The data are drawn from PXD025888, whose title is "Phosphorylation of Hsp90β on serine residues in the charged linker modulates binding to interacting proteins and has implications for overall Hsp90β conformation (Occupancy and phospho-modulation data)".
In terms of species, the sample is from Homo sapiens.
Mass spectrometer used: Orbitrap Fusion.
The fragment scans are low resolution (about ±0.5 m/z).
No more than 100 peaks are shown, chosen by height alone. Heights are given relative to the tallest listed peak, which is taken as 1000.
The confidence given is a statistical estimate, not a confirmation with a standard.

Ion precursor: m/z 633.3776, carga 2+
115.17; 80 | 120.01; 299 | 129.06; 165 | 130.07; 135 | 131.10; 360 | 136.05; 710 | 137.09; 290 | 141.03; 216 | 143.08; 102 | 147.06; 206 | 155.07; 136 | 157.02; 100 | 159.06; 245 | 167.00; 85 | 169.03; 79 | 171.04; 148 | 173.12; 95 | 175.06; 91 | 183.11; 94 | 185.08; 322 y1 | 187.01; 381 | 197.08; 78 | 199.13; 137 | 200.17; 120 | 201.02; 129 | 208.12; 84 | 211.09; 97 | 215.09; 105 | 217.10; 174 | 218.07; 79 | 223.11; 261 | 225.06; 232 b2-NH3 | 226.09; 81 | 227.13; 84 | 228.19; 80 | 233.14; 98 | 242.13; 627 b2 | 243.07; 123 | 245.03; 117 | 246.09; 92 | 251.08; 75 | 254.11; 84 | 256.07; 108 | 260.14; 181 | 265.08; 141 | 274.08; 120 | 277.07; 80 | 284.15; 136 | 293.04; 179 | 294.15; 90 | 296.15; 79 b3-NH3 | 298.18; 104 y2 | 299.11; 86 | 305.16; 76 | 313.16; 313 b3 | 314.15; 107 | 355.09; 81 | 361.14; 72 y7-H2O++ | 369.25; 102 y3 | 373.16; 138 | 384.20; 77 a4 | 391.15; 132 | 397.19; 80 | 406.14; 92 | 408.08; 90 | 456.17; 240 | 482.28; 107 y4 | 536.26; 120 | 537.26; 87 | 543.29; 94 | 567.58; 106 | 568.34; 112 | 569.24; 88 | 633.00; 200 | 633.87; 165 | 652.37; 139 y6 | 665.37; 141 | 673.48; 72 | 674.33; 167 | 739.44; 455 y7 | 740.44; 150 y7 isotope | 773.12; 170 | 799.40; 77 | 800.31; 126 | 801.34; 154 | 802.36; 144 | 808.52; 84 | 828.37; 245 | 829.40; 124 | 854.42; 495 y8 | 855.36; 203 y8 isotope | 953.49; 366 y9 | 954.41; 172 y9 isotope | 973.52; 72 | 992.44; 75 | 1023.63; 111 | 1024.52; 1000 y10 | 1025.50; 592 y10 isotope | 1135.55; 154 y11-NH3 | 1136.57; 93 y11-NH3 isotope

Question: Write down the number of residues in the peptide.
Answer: Number of residues: 12.

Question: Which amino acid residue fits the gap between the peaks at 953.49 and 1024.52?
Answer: Gap: 71.03 | Match: alanine (A) | Residue mass: 71.04

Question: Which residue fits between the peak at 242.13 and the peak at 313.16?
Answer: For a gap of 71.03, the match is alanine (A), with residue mass 71.04.

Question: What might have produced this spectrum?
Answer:
1. LQAVDSGLIALR[+10.0083], probability 99%

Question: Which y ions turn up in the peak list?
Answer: y1, y2, y3, y4, y6, y7, y8, y9 and y10.

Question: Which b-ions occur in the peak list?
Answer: b2 and b3.

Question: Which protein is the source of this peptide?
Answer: Structural maintenance of chromosomes protein 5 (SMC5, Q8IY18), residues 666 to 677.